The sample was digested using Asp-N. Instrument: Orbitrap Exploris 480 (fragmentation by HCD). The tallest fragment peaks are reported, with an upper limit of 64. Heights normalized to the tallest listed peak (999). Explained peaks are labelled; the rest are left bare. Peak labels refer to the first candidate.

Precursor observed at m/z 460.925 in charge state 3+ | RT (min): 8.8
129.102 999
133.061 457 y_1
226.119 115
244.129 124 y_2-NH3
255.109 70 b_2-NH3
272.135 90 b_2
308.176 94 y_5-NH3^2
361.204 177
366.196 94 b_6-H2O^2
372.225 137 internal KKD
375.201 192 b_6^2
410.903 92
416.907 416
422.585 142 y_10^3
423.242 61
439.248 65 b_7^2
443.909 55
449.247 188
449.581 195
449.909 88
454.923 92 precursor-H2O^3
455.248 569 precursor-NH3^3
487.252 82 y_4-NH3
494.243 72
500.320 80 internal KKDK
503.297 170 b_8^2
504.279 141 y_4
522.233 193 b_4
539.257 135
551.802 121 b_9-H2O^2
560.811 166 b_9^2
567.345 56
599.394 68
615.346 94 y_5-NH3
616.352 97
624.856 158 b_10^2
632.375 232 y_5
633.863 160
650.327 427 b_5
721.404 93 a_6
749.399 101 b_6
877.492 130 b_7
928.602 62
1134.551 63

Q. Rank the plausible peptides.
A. DRYSKVKKDKN
Estimated confidence: 99%